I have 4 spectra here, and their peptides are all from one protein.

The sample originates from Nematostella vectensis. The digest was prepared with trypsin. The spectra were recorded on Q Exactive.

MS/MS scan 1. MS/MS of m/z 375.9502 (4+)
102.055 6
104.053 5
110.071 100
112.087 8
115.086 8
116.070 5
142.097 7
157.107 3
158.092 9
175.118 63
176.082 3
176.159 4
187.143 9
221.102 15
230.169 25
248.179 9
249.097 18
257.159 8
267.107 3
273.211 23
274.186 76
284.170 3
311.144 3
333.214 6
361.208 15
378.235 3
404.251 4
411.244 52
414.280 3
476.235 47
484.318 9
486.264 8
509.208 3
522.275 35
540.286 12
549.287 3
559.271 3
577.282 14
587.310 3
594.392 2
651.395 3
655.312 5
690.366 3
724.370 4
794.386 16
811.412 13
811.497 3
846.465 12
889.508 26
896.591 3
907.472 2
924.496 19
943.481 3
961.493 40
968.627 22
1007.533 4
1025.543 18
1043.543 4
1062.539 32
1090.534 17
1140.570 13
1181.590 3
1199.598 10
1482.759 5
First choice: (tmt)-MDTIRDEHVR (near certain)
Peaks accounted for:
102.055 6 immonium E
104.053 5 immonium M
110.071 100 immonium H
112.087 8 immonium R-NH3
115.086 8 n/a
116.070 5 n/a
142.097 7 n/a
157.107 3 y(1)-H2O
158.092 9 y(1)-NH3
175.118 63 y(1)
176.082 3 n/a
176.159 4 n/a
187.143 9 n/a
221.102 15 n/a
230.169 25 tag ion
248.179 9 n/a
249.097 18 int EH-H2O
257.159 8 y(2)-NH3
267.107 3 int EH
273.211 23 n/a
274.186 76 y(2)
284.170 3 n/a
311.144 3 n/a
333.214 6 a(1)
361.208 15 b(1)
378.235 3 n/a
404.251 4 n/a
411.244 52 y(3)
414.280 3 n/a
476.235 47 b(2)
484.318 9 n/a
486.264 8 int DTIR
509.208 3 n/a
522.275 35 y(4)-H2O
540.286 12 y(4)
549.287 3 a(3)
559.271 3 b(3)-H2O
577.282 14 b(3)
587.310 3 n/a
594.392 2 n/a
651.395 3 n/a
655.312 5 y(5)
690.366 3 b(4)
724.370 4 n/a
794.386 16 y(6)-NH3
811.412 13 y(6)
811.497 3 n/a
846.465 12 b(5)
889.508 26 n/a
896.591 3 n/a
907.472 2 y(7)-NH3
924.496 19 y(7)
943.481 3 b(6)-H2O
961.493 40 b(6)
968.627 22 n/a
1007.533 4 y(8)-H2O
1025.543 18 y(8)
1043.543 4 n/a
1062.539 32 a(7)
1090.534 17 b(7)
1140.570 13 y(9)
1181.590 3 n/a
1199.598 10 n/a
1482.759 5 n/a

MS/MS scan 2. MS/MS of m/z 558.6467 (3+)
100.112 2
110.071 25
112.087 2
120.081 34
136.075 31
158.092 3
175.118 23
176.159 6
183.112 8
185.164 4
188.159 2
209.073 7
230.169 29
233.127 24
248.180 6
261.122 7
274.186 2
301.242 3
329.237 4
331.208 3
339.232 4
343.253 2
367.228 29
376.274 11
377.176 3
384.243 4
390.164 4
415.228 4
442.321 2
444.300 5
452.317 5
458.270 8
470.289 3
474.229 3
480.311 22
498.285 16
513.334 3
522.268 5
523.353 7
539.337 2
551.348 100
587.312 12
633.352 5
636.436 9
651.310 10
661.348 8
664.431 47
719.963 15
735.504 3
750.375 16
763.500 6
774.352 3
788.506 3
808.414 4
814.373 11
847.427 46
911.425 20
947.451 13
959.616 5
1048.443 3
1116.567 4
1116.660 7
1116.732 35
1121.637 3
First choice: (tmt)-HLALVPYETM(ox)VR (near certain)
Peaks accounted for:
100.112 2 n/a
110.071 25 immonium H
112.087 2 immonium R-NH3
120.081 34 n/a
136.075 31 immonium Y
158.092 3 y(1)-NH3
175.118 23 y(1)
176.159 6 n/a
183.112 8 n/a
185.164 4 n/a
188.159 2 n/a
209.073 7 n/a
230.169 29 tag ion
233.127 24 int PY-CO
248.180 6 n/a
261.122 7 int PY
274.186 2 y(2)
301.242 3 n/a
329.237 4 n/a
331.208 3 n/a
339.232 4 a(1)
343.253 2 n/a
367.228 29 b(1)
376.274 11 n/a
377.176 3 n/a
384.243 4 n/a
390.164 4 int PYE
415.228 4 n/a
442.321 2 n/a
444.300 5 n/a
452.317 5 a(2)
458.270 8 y(4)-CH4SO
470.289 3 n/a
474.229 3 n/a
480.311 22 b(2)
498.285 16 n/a
513.334 3 n/a
522.268 5 y(4)
523.353 7 a(3)
539.337 2 n/a
551.348 100 b(3)
587.312 12 y(5)-CH4SO
633.352 5 n/a
636.436 9 a(4)
651.310 10 y(5)
661.348 8 n/a
664.431 47 b(4)
719.963 15 n/a
735.504 3 a(5)
750.375 16 y(6)-CH4SO
763.500 6 b(5)
774.352 3 n/a
788.506 3 n/a
808.414 4 n/a
814.373 11 y(6)
847.427 46 y(7)-CH4SO
911.425 20 y(7)
947.451 13 n/a
959.616 5 n/a
1048.443 3 n/a
1116.567 4 n/a
1116.660 7 n/a
1116.732 35 n/a
1121.637 3 n/a

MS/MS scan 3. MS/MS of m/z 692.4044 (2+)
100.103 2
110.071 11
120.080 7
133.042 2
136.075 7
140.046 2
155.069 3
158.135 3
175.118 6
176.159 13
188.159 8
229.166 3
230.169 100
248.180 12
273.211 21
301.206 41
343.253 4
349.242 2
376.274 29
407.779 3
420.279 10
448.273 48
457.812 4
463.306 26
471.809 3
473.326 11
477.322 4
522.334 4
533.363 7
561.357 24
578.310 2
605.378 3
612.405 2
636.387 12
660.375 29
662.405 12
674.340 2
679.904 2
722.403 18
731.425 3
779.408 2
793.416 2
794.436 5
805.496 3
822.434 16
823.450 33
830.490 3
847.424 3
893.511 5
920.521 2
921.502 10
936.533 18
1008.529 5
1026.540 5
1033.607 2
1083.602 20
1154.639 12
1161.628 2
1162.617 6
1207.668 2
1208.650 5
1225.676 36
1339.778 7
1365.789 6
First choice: (tmt)-AFITC(cam)VSK(tmt) (near certain)
Peaks accounted for:
100.103 2 n/a
110.071 11 n/a
120.080 7 immonium F
133.042 2 immonium C(cam)
136.075 7 n/a
140.046 2 n/a
155.069 3 n/a
158.135 3 n/a
175.118 6 n/a
176.159 13 n/a
188.159 8 n/a
229.166 3 n/a
230.169 100 tag ion
248.180 12 n/a
273.211 21 a(1)
301.206 41 b(1)
343.253 4 n/a
349.242 2 n/a
376.274 29 y(1)
407.779 3 n/a
420.279 10 a(2)
448.273 48 b(2)
457.812 4 n/a
463.306 26 y(2)
471.809 3 n/a
473.326 11 n/a
477.322 4 n/a
522.334 4 n/a
533.363 7 a(3)
561.357 24 b(3)
578.310 2 n/a
605.378 3 n/a
612.405 2 n/a
636.387 12 n/a
660.375 29 n/a
662.405 12 b(4)
674.340 2 n/a
679.904 2 n/a
722.403 18 y(4)
731.425 3 n/a
779.408 2 n/a
793.416 2 n/a
794.436 5 a(5)
805.496 3 n/a
822.434 16 b(5)
823.450 33 y(5)
830.490 3 n/a
847.424 3 n/a
893.511 5 a(6)
920.521 2 n/a
921.502 10 b(6)
936.533 18 y(6)
1008.529 5 b(7)
1026.540 5 n/a
1033.607 2 n/a
1083.602 20 y(7)
1154.639 12 n/a
1161.628 2 n/a
1162.617 6 n/a
1207.668 2 n/a
1208.650 5 n/a
1225.676 36 n/a
1339.778 7 n/a
1365.789 6 n/a

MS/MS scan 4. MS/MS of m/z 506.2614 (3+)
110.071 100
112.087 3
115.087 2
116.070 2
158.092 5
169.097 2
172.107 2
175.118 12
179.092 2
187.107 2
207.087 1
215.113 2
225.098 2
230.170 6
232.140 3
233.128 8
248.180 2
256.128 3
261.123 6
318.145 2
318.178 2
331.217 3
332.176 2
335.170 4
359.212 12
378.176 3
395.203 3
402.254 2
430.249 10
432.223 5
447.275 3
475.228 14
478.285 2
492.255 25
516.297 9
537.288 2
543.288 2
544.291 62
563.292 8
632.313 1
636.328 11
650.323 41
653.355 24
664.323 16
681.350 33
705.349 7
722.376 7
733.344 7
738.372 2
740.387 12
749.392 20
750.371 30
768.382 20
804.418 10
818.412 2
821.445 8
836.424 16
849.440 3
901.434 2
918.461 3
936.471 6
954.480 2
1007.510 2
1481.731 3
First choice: (tmt)-EANHSVSAPYGR (near certain)
Peaks accounted for:
110.071 100 immonium H
112.087 3 immonium R-NH3
115.087 2 n/a
116.070 2 n/a
158.092 5 y(1)-NH3
169.097 2 int AP
172.107 2 n/a
175.118 12 y(1)
179.092 2 n/a
187.107 2 int SV
207.087 1 int HS-H2O
215.113 2 y(2)-NH3
225.098 2 int HS
230.170 6 tag ion
232.140 3 y(2)
233.128 8 int PY-CO
248.180 2 n/a
256.128 3 int SAP
261.123 6 int PY
318.145 2 int PYG
318.178 2 n/a
331.217 3 a(1)
332.176 2 b(4)-H2O^2
335.170 4 n/a
359.212 12 b(1)
378.176 3 y(3)-NH3
395.203 3 y(3)
402.254 2 a(2)
430.249 10 b(2)
432.223 5 n/a
447.275 3 n/a
475.228 14 y(4)-NH3
478.285 2 n/a
492.255 25 y(4)
516.297 9 a(3)
537.288 2 n/a
543.288 2 n/a
544.291 62 b(3)
563.292 8 y(5)
632.313 1 y(6)-H2O
636.328 11 n/a
650.323 41 y(6)
653.355 24 a(4)
664.323 16 b(4)-NH3
681.350 33 b(4)
705.349 7 n/a
722.376 7 n/a
733.344 7 n/a
738.372 2 n/a
740.387 12 a(5)
749.392 20 y(7)
750.371 30 b(5)-H2O
768.382 20 b(5)
804.418 10 n/a
818.412 2 y(8)-H2O
821.445 8 n/a
836.424 16 y(8)
849.440 3 b(6)-H2O
901.434 2 n/a
918.461 3 n/a
936.471 6 b(7)-H2O
954.480 2 b(7)
1007.510 2 b(8)-H2O
1481.731 3 n/a

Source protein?
CYRIA/CYRIB Rac1 binding domain-containing protein (NEMVEDRAFT_v1g242616, A7S3J0).

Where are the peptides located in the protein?
MDTIRDEHVR (230-239), AFITCVSK (350-357), HLALVPYETMVR (975-986), EANHSVSAPYGR (987-998).

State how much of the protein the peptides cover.
That is 42 of 1332 residues, so 3%.